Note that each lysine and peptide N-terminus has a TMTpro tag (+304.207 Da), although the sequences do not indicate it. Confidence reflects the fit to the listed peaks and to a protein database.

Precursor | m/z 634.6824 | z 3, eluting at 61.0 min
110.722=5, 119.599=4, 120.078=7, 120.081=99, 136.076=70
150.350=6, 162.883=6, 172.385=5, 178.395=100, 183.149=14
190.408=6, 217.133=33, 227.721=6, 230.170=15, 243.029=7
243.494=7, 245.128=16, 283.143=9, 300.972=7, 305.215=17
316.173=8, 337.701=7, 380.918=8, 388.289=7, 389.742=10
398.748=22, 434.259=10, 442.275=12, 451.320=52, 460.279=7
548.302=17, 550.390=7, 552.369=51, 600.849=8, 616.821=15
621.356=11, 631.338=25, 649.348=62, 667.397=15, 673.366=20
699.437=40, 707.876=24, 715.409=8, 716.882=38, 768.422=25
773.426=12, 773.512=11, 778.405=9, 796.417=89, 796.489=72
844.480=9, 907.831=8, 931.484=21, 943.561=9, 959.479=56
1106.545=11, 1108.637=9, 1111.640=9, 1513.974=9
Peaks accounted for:
  451.320 y1
  552.369 y2
  699.437 y3
  796.489 y4
  398.748 y4++
  943.561 y5
  434.259 b1
  548.302 b2
  649.348 b3
  796.417 b4
  959.479 b5
  1106.545 b6
  389.742 y4-H2O++
  631.338 b3-H2O
  778.405 b4-H2O
  621.356 a3
  768.422 a4
  931.484 a5
  217.133 internal FP-CO
  245.128 internal FP
  120.081 imm(F)
  136.076 imm(Y)
  305.215 tag ion
Possible identities:
1) ENTFYFPFTK, probability 99%
PTMs: only the fixed ones; Molecular formula: C80[13C]14H134N14[15N]4O23; Bonds covered: 9 of 9; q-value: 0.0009; Source protein: Mannan polymerase complexes subunit MNN9 (MNN9, P39107); Position in protein: 57-66; Taxon: Saccharomyces cerevisiae; Precursor neutral mass: 1901.025 Da; Order not fixed by the main ion series: none

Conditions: The sample analysed here came from Saccharomyces cerevisiae. The sample: strain: W303; material: cells; genotype: wild type; medium: YEPD (yeast extract, peptone, glucose); method: TMT isobaric labelling. Digestion enzyme: trypsin. MS2 fragmentation method: HCD.